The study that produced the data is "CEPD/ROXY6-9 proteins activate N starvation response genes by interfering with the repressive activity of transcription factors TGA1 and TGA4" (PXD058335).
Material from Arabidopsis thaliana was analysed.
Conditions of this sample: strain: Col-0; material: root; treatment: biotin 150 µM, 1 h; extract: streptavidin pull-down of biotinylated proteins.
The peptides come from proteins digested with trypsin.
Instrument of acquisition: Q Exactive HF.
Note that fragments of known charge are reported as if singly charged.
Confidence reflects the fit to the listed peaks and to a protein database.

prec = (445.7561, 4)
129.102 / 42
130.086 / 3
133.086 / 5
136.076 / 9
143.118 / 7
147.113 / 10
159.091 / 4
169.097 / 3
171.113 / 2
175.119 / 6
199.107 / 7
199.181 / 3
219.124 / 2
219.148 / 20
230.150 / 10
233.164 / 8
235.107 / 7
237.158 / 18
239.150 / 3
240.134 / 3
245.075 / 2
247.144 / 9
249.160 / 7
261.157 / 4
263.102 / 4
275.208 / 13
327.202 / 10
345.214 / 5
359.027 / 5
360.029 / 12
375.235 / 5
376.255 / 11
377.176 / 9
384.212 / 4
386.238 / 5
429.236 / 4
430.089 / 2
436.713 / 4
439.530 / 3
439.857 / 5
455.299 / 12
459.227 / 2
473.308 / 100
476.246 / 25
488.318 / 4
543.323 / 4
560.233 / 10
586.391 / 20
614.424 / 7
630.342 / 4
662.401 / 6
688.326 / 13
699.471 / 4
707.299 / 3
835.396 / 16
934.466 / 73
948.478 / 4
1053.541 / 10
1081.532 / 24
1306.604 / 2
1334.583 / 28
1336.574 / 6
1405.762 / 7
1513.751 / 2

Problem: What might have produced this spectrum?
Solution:
- FVKPAFEDFILPTKK: 0.99

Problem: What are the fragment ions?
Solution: {"y1-H2O": 129.102, "y1-NH3": 130.086, "y1": 147.113, "internal PA": 169.097, "internal PT-CO": 171.113, "internal PT": 199.107, "a2": 219.148, "internal TK": 230.150, "internal FI-CO": 233.164, "internal DF-CO": 235.107, "y4++": 237.158, "internal ED": 245.075, "b2": 247.144, "internal FI": 261.157, "internal DF": 263.102, "y2": 275.208, "internal PTK": 327.202, "b3": 375.235, "y3": 376.255, "y4-H2O": 455.299, "b8-NH3++": 459.227, "y4": 473.308, "b5": 543.323, "internal PAFED": 560.233, "y5": 586.391, "y6": 699.471, "internal PAFEDF": 707.299, "b8": 934.466, "a9": 1053.541, "b9": 1081.532, "y12": 1405.762}

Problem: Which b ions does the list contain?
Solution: b2, b3, b5, b8 and b9.

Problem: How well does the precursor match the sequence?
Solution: That is an error of -1.0 ppm, since the calculated m/z is 445.7565.